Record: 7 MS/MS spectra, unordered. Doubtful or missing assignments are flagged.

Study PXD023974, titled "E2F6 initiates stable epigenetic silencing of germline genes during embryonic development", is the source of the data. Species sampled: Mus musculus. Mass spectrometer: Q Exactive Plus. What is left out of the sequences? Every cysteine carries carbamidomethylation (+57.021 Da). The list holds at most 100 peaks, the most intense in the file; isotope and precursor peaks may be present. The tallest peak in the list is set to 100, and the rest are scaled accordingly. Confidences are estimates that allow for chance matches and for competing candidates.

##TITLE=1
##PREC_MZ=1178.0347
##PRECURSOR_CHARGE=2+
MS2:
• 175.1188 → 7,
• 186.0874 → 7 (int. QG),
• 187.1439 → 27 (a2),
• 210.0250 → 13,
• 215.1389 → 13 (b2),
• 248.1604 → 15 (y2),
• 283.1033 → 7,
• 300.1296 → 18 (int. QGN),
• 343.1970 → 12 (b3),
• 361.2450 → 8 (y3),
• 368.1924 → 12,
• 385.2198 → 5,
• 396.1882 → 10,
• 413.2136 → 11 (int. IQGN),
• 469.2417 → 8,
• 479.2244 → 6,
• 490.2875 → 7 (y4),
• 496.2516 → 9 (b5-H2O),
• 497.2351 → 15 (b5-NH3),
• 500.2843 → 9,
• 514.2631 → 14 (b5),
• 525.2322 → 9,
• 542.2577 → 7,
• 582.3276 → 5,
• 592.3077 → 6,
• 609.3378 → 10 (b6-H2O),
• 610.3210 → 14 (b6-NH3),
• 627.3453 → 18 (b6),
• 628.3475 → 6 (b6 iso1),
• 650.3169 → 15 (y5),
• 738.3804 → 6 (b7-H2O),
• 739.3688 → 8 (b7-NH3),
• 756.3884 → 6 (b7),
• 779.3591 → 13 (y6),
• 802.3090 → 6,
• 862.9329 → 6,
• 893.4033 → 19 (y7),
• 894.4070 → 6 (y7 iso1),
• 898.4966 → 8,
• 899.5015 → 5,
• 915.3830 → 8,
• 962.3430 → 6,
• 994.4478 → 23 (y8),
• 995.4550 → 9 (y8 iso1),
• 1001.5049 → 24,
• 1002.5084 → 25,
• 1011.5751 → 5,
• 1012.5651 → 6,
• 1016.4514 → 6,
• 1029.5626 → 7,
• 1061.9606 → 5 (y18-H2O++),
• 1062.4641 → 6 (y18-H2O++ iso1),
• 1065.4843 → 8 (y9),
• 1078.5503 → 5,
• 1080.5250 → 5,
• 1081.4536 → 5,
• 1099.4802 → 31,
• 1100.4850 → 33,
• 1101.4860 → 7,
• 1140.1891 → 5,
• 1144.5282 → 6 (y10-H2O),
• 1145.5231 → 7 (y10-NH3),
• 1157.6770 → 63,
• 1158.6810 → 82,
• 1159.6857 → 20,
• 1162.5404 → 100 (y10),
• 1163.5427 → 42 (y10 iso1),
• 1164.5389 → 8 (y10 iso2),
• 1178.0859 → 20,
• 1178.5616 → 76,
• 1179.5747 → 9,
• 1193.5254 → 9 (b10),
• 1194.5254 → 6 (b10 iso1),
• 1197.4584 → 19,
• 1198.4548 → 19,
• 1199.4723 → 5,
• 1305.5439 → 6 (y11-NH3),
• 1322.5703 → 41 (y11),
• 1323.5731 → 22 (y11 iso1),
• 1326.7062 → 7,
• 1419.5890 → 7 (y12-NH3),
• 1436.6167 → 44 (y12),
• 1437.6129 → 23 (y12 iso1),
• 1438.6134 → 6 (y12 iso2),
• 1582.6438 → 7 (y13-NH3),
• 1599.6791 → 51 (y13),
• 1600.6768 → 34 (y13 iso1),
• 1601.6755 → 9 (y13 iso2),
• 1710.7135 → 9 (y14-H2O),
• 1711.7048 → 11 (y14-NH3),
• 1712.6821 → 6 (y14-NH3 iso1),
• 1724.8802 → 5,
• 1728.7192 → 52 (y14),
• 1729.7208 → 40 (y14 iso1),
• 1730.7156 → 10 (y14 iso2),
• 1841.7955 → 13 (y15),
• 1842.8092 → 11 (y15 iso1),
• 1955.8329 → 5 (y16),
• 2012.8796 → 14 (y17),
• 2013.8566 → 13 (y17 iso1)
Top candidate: TIQGNIEYNCPATNECEITK (confidence 99%)
Precursor error: +1.3 ppm
Source protein: Steroid hormone receptor ERR2 (Esrrb, Q61539)
Observed mass: 2354.055 Da

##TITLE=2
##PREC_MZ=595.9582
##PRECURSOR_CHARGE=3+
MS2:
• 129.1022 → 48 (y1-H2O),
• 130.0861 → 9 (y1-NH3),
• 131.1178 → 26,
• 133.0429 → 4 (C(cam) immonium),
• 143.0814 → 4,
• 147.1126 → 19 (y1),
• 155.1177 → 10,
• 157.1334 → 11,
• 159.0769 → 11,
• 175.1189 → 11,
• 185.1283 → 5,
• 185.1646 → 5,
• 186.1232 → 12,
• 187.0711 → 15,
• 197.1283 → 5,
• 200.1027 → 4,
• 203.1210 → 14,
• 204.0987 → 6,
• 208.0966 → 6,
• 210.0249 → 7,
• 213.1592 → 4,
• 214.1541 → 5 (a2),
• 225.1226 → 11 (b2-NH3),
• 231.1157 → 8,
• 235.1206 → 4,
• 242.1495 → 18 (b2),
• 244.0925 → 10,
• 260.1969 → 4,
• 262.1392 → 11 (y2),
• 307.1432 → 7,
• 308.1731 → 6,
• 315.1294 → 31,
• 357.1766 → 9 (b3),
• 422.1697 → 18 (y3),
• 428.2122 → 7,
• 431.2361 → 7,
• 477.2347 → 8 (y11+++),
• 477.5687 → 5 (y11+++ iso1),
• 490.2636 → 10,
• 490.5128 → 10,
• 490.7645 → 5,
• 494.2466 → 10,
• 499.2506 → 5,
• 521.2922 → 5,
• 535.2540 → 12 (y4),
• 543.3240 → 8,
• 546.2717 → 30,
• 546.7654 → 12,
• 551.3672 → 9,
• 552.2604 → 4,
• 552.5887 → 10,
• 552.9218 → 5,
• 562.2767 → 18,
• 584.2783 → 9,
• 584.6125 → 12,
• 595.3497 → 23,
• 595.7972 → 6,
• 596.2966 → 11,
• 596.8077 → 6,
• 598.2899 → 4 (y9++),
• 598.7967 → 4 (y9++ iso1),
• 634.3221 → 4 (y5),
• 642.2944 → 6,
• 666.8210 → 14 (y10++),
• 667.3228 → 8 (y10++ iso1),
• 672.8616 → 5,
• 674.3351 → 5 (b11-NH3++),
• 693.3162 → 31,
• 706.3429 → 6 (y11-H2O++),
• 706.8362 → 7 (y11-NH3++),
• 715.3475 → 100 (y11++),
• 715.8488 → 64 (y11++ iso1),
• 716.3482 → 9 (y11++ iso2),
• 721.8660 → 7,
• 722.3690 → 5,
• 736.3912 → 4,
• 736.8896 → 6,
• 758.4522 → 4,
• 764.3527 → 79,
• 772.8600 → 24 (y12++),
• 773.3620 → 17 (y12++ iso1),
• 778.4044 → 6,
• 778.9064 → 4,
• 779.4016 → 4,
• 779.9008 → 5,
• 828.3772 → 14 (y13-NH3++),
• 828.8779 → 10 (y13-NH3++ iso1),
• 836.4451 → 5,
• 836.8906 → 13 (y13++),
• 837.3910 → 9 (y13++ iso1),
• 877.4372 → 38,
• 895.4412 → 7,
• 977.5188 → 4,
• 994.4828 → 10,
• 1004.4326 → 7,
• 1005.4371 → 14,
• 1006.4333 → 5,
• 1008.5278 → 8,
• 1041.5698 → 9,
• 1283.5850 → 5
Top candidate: LQDPHEREFVLCDK (confidence 99%)
Precursor error: +0.7 ppm
Source protein: SWI/SNF-related matrix-associated actin-dependent regulator of chromatin subfamily D member 1 (Smarcd1, Q61466)
Observed mass: 1784.853 Da

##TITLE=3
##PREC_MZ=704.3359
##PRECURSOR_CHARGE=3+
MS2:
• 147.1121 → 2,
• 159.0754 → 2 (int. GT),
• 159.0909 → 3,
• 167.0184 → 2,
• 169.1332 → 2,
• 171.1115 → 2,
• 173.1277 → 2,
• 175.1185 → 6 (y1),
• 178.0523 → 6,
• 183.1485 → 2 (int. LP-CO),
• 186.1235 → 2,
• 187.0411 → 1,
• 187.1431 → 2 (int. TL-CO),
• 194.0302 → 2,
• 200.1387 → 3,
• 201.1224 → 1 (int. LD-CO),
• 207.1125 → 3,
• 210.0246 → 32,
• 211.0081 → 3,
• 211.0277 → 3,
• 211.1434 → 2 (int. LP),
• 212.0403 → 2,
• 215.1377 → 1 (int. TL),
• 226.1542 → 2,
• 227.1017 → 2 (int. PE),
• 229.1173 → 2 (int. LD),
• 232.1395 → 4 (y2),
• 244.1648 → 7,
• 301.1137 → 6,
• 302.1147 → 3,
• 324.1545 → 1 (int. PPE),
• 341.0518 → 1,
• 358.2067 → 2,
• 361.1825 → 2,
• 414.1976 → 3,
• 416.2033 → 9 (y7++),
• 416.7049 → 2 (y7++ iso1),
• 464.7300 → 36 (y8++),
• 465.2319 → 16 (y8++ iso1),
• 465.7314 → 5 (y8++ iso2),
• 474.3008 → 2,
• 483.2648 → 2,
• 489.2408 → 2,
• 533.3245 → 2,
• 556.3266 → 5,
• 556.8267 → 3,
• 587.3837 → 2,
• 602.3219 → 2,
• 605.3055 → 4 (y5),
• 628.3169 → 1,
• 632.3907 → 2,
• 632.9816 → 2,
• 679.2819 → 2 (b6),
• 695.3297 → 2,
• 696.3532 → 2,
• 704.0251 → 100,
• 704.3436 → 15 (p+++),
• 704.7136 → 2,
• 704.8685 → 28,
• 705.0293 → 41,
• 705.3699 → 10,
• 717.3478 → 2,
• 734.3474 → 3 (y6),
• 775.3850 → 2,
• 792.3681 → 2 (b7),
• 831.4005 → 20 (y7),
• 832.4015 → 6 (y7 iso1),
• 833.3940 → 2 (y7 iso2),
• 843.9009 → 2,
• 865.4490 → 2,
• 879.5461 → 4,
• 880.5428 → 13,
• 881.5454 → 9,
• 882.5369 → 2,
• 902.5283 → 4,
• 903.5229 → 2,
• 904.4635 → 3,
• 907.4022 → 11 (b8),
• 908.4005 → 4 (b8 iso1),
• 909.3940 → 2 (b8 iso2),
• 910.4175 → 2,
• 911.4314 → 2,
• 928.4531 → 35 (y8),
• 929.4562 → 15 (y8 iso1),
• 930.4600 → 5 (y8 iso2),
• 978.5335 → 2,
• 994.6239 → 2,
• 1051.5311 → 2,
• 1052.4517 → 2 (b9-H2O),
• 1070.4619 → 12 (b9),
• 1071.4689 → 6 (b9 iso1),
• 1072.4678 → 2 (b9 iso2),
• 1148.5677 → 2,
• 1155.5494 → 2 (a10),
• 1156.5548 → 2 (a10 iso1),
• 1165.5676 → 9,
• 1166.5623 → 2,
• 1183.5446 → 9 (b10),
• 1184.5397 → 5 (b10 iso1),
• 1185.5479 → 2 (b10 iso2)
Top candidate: KTMCGTLDYLPPEMIEGR (confidence 99%)
Precursor error: -1.8 ppm
Source protein: Aurora kinase B (Aurkb, O70126)
Observed mass: 2109.986 Da

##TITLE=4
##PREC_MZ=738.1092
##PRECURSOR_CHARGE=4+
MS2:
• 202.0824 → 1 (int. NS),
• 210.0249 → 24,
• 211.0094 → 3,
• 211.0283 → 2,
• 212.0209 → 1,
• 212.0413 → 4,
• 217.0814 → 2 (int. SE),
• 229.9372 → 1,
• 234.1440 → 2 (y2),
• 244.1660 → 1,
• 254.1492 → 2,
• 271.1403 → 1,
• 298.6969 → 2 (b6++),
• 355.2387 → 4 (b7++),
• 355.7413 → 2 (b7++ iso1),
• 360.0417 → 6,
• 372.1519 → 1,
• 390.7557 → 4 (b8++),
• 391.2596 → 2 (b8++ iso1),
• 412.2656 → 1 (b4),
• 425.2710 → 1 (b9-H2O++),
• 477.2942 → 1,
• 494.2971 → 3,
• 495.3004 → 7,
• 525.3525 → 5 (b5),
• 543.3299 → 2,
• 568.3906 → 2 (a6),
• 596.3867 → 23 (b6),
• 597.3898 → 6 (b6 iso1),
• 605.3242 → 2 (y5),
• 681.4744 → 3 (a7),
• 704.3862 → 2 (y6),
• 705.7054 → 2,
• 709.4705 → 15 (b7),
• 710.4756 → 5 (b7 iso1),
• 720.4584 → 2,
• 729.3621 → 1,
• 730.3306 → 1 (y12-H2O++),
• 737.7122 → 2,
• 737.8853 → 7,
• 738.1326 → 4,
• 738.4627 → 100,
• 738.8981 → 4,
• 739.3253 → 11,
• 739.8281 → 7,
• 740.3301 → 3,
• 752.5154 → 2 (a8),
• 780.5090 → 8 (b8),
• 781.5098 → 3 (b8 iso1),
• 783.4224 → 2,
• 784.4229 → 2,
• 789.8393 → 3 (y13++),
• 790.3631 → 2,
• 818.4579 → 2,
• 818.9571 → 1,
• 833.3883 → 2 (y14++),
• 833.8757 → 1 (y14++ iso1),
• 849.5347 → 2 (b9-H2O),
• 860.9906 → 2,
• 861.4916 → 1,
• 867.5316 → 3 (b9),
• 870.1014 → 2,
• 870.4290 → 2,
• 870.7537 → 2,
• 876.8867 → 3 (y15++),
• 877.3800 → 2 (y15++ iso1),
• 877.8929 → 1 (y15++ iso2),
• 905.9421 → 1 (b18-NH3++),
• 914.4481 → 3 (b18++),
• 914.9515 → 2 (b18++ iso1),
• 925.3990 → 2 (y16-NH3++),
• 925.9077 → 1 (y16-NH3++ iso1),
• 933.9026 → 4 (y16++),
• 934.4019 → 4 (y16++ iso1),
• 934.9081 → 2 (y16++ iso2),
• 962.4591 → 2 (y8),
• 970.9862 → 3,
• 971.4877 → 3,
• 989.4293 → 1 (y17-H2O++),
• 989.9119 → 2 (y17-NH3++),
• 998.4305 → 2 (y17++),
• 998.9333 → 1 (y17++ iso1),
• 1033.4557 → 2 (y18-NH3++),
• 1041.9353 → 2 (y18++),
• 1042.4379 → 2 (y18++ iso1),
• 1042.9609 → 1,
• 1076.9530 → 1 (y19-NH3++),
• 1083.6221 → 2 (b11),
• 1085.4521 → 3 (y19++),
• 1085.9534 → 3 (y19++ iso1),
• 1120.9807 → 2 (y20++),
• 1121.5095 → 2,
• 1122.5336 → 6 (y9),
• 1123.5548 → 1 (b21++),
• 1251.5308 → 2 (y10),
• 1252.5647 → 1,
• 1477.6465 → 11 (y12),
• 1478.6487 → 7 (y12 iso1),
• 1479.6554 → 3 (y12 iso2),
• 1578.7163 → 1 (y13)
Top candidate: RLAALALASSENSSTPEECEEVNEKSK (confidence 99%)
Precursor error: +1.5 ppm
Source protein: Nucleolar protein 56 (Nop56, Q9D6Z1)
Observed mass: 2948.408 Da

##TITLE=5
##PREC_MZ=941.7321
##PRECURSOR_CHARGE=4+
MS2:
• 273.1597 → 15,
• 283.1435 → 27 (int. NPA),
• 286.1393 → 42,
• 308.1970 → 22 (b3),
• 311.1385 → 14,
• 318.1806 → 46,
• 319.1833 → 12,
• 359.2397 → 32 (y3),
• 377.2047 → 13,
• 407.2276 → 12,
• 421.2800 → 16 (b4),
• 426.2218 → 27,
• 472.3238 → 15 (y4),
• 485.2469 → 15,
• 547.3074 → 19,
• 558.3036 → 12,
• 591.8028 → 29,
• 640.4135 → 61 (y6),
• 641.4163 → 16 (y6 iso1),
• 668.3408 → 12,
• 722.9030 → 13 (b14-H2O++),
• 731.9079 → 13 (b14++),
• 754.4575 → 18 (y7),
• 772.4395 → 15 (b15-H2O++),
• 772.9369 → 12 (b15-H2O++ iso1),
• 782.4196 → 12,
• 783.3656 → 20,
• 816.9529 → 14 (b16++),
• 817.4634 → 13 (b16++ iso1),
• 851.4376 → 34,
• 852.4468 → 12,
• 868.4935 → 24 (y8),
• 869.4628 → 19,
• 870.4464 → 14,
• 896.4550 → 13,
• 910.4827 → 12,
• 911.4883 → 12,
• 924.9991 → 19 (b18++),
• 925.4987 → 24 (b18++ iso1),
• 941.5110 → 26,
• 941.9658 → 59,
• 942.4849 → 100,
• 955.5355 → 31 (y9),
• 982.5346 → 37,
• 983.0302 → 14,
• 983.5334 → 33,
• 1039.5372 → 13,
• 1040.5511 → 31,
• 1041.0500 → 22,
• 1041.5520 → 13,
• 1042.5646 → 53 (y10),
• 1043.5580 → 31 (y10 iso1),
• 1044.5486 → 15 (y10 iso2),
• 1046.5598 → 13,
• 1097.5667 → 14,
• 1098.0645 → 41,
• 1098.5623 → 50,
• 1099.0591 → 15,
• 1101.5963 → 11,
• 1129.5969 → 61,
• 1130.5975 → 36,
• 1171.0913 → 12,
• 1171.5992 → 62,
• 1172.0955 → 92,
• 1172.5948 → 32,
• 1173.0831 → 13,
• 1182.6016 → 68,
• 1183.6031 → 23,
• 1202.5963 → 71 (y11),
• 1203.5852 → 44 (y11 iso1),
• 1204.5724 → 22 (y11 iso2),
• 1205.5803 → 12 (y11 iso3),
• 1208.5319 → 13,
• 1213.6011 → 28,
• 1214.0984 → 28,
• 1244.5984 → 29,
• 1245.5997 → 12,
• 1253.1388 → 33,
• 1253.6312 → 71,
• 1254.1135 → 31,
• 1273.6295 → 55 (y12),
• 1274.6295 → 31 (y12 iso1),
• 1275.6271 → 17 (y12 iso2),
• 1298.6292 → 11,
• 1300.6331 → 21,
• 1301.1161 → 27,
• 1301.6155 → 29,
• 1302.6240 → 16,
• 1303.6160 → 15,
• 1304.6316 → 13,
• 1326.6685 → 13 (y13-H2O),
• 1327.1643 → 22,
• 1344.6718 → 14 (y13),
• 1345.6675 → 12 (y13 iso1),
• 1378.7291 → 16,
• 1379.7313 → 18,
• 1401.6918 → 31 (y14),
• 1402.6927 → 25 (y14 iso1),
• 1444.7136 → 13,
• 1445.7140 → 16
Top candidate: LPPLPGRPYDLAATVATDLESGGAGAACSSNNPALLAR (confidence 99%)
Precursor error: -0.2 ppm
Source protein: Krueppel-like factor 4 (Klf4, Q60793)
Observed mass: 3762.899 Da

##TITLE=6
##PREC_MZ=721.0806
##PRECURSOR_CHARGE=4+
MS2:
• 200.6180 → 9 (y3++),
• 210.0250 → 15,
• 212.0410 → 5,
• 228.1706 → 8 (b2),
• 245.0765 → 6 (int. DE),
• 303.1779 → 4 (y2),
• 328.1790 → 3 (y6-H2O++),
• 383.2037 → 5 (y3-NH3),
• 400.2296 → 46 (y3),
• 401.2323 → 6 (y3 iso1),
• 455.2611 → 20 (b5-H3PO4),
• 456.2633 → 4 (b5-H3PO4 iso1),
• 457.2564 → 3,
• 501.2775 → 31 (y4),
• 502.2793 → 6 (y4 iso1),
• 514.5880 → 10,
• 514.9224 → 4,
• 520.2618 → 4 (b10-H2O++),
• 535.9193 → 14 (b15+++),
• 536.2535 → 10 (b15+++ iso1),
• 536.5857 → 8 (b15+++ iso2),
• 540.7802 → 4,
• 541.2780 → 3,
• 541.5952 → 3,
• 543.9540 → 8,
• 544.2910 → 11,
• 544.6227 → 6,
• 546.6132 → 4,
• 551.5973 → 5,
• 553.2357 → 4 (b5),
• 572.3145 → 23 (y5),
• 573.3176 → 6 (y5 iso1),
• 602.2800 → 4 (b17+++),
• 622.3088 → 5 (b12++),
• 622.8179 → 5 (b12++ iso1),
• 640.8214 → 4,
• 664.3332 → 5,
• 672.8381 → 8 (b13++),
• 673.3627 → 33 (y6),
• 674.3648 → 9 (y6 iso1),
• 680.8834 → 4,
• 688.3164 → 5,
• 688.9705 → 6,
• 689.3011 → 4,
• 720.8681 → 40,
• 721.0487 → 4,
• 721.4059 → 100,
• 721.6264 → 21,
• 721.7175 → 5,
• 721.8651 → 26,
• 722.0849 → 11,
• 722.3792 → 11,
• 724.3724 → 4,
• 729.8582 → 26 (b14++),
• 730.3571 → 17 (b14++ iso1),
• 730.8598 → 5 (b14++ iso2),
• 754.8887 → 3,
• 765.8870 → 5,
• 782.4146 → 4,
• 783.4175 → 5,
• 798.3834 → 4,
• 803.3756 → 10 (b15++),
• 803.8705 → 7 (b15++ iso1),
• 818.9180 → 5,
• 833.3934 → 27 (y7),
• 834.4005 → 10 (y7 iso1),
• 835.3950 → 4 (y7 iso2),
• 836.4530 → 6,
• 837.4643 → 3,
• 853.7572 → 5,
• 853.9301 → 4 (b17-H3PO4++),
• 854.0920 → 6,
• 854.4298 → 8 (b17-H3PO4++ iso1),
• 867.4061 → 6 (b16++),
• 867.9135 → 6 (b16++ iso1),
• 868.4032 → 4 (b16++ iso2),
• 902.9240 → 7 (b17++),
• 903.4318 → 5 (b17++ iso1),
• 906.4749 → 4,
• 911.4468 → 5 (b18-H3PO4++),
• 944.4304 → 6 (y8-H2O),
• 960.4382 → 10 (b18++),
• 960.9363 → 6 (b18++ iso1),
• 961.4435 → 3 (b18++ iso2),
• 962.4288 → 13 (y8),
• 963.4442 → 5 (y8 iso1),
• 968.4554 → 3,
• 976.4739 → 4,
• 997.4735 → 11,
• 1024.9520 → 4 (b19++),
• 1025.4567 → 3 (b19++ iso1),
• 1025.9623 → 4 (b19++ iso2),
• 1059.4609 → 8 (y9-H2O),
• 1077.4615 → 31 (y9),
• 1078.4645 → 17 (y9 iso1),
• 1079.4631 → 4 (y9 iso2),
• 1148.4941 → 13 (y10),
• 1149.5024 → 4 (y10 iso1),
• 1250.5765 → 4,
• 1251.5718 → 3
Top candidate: VKSGT(ph)PPRPGSVTNM(ox)QADECTATPQR (confidence 55%) or VKS(ph)GTPPRPGSVTNM(ox)QADECTATPQR (confidence 40%) or VKSGTPPRPGS(ph)VTNM(ox)QADECTATPQR (confidence 5%)
Too few site-determining ions to place the modification firmly.
Source protein: Serine/arginine repetitive matrix protein 2 (Srrm2, Q8BTI8)
Observed mass: 2880.293 Da

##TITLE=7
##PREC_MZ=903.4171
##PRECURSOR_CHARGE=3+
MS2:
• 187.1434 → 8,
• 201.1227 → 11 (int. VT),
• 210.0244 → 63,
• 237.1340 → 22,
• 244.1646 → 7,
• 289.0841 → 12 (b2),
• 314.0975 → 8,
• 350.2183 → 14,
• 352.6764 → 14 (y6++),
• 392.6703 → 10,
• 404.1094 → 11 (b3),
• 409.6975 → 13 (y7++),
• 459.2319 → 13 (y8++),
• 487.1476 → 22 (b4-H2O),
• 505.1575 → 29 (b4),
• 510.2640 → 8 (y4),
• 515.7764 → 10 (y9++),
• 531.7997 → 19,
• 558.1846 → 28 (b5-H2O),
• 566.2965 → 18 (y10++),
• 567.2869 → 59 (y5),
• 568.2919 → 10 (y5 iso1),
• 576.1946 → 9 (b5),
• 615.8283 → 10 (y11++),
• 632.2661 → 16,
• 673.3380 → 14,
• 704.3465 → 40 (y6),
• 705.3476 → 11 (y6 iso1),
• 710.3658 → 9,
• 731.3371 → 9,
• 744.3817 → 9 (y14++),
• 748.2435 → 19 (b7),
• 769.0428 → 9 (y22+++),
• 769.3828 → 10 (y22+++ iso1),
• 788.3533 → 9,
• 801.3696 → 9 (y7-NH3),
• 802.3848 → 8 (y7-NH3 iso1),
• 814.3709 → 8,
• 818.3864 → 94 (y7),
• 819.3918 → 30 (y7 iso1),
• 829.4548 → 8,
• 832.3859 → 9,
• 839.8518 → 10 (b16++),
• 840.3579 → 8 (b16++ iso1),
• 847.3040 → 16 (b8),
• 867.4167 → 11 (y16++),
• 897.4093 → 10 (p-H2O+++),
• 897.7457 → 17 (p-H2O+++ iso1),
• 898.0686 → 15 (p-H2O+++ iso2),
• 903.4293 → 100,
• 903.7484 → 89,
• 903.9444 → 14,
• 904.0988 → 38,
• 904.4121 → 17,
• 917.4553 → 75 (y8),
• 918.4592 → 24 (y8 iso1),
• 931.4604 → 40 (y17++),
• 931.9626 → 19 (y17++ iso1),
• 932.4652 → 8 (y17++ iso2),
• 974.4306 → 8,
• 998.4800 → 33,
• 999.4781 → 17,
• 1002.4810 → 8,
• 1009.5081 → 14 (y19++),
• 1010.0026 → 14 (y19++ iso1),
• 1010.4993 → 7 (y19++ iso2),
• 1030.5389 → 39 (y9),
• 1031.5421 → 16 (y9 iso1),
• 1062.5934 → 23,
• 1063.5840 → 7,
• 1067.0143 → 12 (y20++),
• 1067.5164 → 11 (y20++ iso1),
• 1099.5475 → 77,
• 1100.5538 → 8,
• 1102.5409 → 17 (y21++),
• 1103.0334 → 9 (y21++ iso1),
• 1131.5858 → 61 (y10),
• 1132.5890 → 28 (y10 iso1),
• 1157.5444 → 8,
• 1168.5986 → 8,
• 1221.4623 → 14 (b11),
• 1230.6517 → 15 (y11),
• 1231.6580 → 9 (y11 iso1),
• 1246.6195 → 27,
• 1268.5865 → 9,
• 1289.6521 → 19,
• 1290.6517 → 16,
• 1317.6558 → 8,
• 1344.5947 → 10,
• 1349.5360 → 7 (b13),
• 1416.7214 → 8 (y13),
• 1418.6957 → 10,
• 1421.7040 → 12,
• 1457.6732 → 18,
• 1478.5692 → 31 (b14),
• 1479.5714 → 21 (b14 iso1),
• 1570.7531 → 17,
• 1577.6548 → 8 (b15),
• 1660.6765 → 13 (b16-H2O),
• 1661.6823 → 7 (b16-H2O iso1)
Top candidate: (ac)-MDDTADGVKMDAGEVTLVNHGSTFR (confidence 99%)
Precursor error: +2.8 ppm
Source protein: Sentrin-specific protease 1 (Senp1, P59110)
Observed mass: 2707.229 Da